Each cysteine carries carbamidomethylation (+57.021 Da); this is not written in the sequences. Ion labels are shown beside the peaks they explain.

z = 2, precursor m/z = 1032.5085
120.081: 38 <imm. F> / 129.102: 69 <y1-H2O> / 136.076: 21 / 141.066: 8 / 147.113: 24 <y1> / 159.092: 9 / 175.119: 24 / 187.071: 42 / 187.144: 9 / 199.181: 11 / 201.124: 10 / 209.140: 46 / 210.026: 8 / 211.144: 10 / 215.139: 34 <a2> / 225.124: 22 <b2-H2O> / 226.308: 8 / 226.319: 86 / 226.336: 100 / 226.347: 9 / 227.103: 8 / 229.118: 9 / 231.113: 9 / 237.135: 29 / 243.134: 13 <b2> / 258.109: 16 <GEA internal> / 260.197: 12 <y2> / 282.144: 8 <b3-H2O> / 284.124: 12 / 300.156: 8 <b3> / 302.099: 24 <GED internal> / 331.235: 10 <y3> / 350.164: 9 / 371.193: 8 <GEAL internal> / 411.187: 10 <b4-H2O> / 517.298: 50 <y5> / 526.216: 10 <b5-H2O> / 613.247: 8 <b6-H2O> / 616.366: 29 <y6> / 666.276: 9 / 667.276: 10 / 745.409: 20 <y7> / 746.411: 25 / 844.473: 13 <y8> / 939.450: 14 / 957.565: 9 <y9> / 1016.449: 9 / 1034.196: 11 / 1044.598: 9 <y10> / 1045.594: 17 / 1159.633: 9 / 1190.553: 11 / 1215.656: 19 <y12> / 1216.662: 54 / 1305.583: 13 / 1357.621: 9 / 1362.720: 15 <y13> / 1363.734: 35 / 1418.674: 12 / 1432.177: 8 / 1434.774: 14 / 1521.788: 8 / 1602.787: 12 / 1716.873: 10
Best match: ELGEDSAFGNSLVEVGEALK [99%]
Formula: C89H142N22O34
Precursor mass error: -1.7 ppm
Explained intensity: 38%
Cleavages seen: 13 of 19
From protein: Endophilin-A3 (Sh3gl3, O35180)
Protein positions: 103-122
Taxon: Rattus norvegicus
Neutral mass: 2063.002 Da
Order not shown by the fragments: E1-L2, E4-A7, G9-N10, G16-E17

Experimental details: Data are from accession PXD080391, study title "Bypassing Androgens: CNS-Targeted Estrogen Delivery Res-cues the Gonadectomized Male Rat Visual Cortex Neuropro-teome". The sample originates from Rattus norvegicus. Peptides were generated by digestion with trypsin. The instrument was Orbitrap Exploris 480.